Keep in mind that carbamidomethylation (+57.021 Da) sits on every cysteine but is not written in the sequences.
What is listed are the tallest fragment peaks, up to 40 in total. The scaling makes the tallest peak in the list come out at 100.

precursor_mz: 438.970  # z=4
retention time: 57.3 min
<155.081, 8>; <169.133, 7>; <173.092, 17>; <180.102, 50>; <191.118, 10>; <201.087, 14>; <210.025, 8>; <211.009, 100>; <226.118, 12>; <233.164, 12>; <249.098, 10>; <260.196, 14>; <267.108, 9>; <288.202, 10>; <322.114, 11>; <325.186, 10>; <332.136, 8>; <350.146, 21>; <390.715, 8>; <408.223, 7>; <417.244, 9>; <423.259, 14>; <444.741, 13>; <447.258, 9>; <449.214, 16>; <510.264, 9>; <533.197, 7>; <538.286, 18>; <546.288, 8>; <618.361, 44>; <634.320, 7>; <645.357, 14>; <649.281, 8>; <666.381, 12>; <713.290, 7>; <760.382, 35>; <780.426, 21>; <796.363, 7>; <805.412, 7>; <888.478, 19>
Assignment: M[+15.9949]EHVEAFINKDYLK
Confidence in the match: secure
Mods: oxidation on M1
Formula: C79H121N19O24S
Share of listed intensity explained: 23%
Bonds covered: 7 of 13
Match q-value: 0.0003
Protein match: Alpha-1-antitrypsin homolog (LOC106608112, A0A1S3SAE4)
Position in protein: 292-305
Measured neutral mass: 1751.851 Da
Fragment ions: 780.426 = y6, 350.146 = b3-CH4SO, 538.286 = y4, 449.214 = b4-CH4SO, 423.259 = y3, 260.196 = y2, 666.381 = y5, 447.258 = y7++, 390.715 = y6++, 796.363 = b7-CH4SO, 713.290 = b6

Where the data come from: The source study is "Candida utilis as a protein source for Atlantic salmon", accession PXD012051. The material is from Salmo salar. The sample: material: blood plasma. The peptides come from proteins digested with trypsin. The instrument was Q Exactive.